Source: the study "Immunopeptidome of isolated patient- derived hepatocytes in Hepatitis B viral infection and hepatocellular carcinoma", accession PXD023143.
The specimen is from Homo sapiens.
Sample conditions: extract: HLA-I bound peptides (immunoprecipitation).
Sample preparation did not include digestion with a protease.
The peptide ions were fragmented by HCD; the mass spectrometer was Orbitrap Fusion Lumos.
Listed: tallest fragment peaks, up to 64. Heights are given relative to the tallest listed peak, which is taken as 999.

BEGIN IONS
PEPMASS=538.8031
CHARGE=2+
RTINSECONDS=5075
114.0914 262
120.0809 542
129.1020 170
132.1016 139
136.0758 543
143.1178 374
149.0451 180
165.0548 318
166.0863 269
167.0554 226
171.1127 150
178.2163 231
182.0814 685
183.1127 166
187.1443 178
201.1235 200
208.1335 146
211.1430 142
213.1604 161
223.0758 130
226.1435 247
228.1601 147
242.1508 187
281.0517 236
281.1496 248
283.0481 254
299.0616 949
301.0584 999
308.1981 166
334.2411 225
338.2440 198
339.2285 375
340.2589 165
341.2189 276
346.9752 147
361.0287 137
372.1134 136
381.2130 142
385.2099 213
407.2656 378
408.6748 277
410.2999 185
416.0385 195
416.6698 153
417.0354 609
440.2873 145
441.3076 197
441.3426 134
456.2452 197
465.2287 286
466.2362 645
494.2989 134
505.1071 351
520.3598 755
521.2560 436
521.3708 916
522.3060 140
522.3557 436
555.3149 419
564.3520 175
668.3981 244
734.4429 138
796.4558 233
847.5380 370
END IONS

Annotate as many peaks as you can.
182.0814 y1 +Y, 281.1496 y2 +V, 171.1127 b2 +AV, 341.2189 b4 +IG, 456.2452 b5 +D, 555.3149 b6 +V, 668.3981 b7 +L, 796.4558 b8 +Q, 143.1178 a2, 136.0758 immonium Y

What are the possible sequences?
AVIGDVLQVY
Chance of being right: 99%

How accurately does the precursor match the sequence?
The theoretical value, m/z 538.8030, yields a relative error of +0.3 ppm.

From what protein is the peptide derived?
ATP-dependent RNA helicase DDX50 (DDX50, Q9BQ39), residues 376 to 385.

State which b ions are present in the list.
b2, b4, b5, b6, b7 and b8.